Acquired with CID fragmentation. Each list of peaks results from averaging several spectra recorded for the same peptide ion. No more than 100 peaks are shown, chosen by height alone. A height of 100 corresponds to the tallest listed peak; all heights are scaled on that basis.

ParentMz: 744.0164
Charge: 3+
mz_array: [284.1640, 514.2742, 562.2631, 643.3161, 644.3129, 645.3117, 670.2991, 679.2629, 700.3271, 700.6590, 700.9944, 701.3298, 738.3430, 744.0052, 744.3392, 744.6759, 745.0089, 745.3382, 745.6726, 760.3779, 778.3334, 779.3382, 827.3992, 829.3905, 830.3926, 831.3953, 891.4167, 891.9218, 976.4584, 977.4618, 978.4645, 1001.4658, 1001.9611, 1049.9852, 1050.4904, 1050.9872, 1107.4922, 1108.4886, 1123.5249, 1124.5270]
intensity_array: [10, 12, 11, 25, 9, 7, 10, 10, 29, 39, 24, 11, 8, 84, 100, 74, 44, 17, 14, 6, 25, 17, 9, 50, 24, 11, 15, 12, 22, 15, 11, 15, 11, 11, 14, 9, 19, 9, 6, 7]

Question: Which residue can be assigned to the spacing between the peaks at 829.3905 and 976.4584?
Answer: Here the gap is 147.0679, a match for phenylalanine (F) with its residue mass of 147.0684.

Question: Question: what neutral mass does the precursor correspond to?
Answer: By the relation M = (m/z − 1.00728) × 3, M is 2229.027 Da.

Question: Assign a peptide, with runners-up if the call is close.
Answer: MPGYETVLTDFFWEMVHK (confidence 99%)

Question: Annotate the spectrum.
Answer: 284.1640: y2, 514.2742: y4, 562.2631: y8^2, 643.3161: y5, 644.3129: y5 13C, 645.3117: y5 13C2, 670.2991: y10^2, 679.2629: b6, 700.3271: y17^3, 700.6590: y17^3 13C, 700.9944: y17^3 13C2, 701.3298: y17^3 13C3, 744.0052: parent^3, 744.3392: parent^3 13C, 744.6759: parent^3 13C2, 745.0089: parent^3 13C3, 778.3334: b7, 779.3382: b7 13C, 829.3905: y6, 830.3926: y6 13C, 831.3953: y6 13C2, 891.4167: b8, 976.4584: y7, 977.4618: y7 13C, 978.4645: y7 13C2, 1001.4658: y16^2, 1001.9611: y16^2 13C, 1049.9852: y17^2, 1050.4904: y17^2 13C, 1050.9872: y17^2 13C2, 1107.4922: b10, 1108.4886: b10 13C, 1123.5249: y8, 1124.5270: y8 13C